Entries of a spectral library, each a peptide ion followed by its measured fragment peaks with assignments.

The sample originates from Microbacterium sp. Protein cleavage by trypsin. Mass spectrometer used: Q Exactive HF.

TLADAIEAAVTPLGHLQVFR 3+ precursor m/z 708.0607
```text
MZ 157.13 INT 46 int(LA-CO)
MZ 169.13 INT 20
MZ 171.11 INT 25 int(AV)
MZ 173.09 INT 21 int(EA-CO)
MZ 175.12 INT 54 y1
MZ 183.15 INT 23
MZ 185.13 INT 55 int(LA)
MZ 187.07 INT 54 int(AD)
MZ 187.14 INT 999 a2
MZ 197.13 INT 41 b2-H2O
MZ 201.09 INT 40 int(EA)
MZ 201.12 INT 35 int(VT)
MZ 213.16 INT 11
MZ 215.14 INT 364 b2
MZ 226.12 INT 22
MZ 241.16 INT 21
MZ 242.15 INT 35 int(LQ)
MZ 243.13 INT 50 int(IE)
MZ 254.11 INT 11 int(EAA-H2O)
MZ 254.15 INT 10 int(AVT-H2O)
MZ 258.11 INT 114 int(ADA)
MZ 268.17 INT 34 b3-H2O
MZ 270.11 INT 19
MZ 272.12 INT 71 int(EAA)
MZ 272.16 INT 31 int(AVT)
MZ 286.18 INT 47 b3
MZ 300.15 INT 69 int(LAD)
MZ 314.17 INT 61 int(AIE)
MZ 322.19 INT 22 y2
MZ 325.19 INT 49
MZ 326.17 INT 23
MZ 341.15 INT 31
MZ 343.20 INT 80 int(AAVT)
MZ 353.18 INT 10
MZ 359.16 INT 11
MZ 371.19 INT 80 int(LADA)
MZ 383.19 INT 58 b4-H2O
MZ 385.21 INT 37 int(AIEA)
MZ 387.15 INT 23
MZ 397.21 INT 10
MZ 401.20 INT 56 b4
MZ 409.21 INT 18
MZ 421.26 INT 21 y3
MZ 426.23 INT 10
MZ 427.22 INT 20
MZ 429.20 INT 20 int(DAIE)
MZ 444.25 INT 11 a5
MZ 454.23 INT 87 b5-H2O
MZ 458.19 INT 11
MZ 472.24 INT 68 b5
MZ 500.24 INT 36
MZ 549.31 INT 48 y4
MZ 567.32 INT 23 b6-H2O
MZ 571.27 INT 47
MZ 585.33 INT 17 b6
MZ 642.32 INT 27
MZ 662.40 INT 41 y5
MZ 799.46 INT 31 y6
MZ 856.48 INT 82 y7
MZ 969.57 INT 30 y8
MZ 1066.62 INT 401 y9
MZ 1123.64 INT 23
MZ 1124.64 INT 23
MZ 1167.67 INT 209 y10
MZ 1266.74 INT 87 y11
MZ 1337.77 INT 57 y12
MZ 1338.77 INT 61 y12 iso1
MZ 1408.81 INT 43 y13
MZ 1409.81 INT 43 y13 iso1
MZ 1537.85 INT 29 y14
MZ 1538.83 INT 33
```
Conf.: 99%

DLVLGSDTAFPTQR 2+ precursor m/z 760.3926
```text
MZ 110.07 INT 70
MZ 120.08 INT 160 imm F
MZ 129.10 INT 52
MZ 136.08 INT 167
MZ 159.09 INT 143
MZ 159.11 INT 150
MZ 171.11 INT 47 int(LG)
MZ 175.12 INT 198 y1
MZ 185.16 INT 125 int(LV-CO)
MZ 201.12 INT 512 a2
MZ 212.97 INT 54
MZ 213.16 INT 52 int(LV)
MZ 229.12 INT 999 b2
MZ 233.13 INT 44
MZ 286.14 INT 58
MZ 328.19 INT 448 b3
MZ 484.25 INT 57 y4-NH3
MZ 501.28 INT 397 y4
MZ 648.34 INT 153 y5
MZ 719.38 INT 120 y6
MZ 820.43 INT 236 y7
MZ 935.46 INT 122 y8
MZ 967.49 INT 39
MZ 1022.48 INT 193 y9
MZ 1061.49 INT 49 y10-H2O
MZ 1079.51 INT 786 y10
MZ 1192.60 INT 462 y11
```
Conf.: 99%

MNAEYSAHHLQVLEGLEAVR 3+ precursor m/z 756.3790
```text
MZ 158.09 INT 175 y1-NH3
MZ 159.08 INT 94 int(SA)
MZ 159.09 INT 97
MZ 173.09 INT 124
MZ 175.12 INT 575 y1
MZ 186.09 INT 188 int(NA)
MZ 187.07 INT 190 int(EG)
MZ 200.14 INT 108
MZ 201.07 INT 645
MZ 218.10 INT 116 a2
MZ 229.06 INT 381 b2-NH3
MZ 234.14 INT 333
MZ 246.09 INT 999 b2
MZ 258.11 INT 148
MZ 272.11 INT 140
MZ 300.10 INT 109 b3-NH3
MZ 302.10 INT 121
MZ 317.13 INT 568 b3
MZ 345.22 INT 171 y3
MZ 401.15 INT 117
MZ 644.37 INT 653 y6
MZ 691.33 INT 157
MZ 773.42 INT 512 y7
MZ 804.42 INT 156
MZ 886.50 INT 498 y8
MZ 985.56 INT 193 y9
MZ 1113.63 INT 371 y10
MZ 1226.72 INT 479 y11
MZ 1363.78 INT 369 y12
```
Conf.: 99%

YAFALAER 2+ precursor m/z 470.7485
```text
MZ 70.07 INT 153
MZ 72.08 INT 32
MZ 84.08 INT 12
MZ 86.10 INT 286 imm L/I
MZ 91.05 INT 28
MZ 104.05 INT 101
MZ 110.07 INT 60
MZ 119.05 INT 40
MZ 120.08 INT 310 imm F
MZ 136.08 INT 999 imm Y
MZ 147.04 INT 25
MZ 167.08 INT 35
MZ 171.15 INT 19
MZ 173.13 INT 40
MZ 175.12 INT 125 y1
MZ 185.09 INT 40
MZ 185.13 INT 21 int(AL)
MZ 191.12 INT 85 int(AF-CO)
MZ 207.11 INT 412 a2
MZ 209.10 INT 30
MZ 218.15 INT 11
MZ 219.11 INT 73 int(AF)
MZ 235.11 INT 204 b2
MZ 249.16 INT 12
MZ 261.12 INT 25
MZ 277.15 INT 11
MZ 280.17 INT 26 y5^2+
MZ 287.13 INT 18 y2-NH3
MZ 298.18 INT 22
MZ 324.13 INT 32
MZ 332.20 INT 12 int(FAL)
MZ 337.16 INT 20
MZ 355.21 INT 22
MZ 358.17 INT 31 y3-NH3
MZ 375.20 INT 89 y3
MZ 382.18 INT 21 b3
MZ 433.25 INT 31
MZ 443.23 INT 11
MZ 444.23 INT 11
MZ 461.24 INT 23
MZ 488.28 INT 145 y4
MZ 541.27 INT 56
MZ 559.32 INT 209 y5
MZ 672.31 INT 22
MZ 706.39 INT 300 y6
MZ 777.43 INT 78 y7
```
Conf.: 99%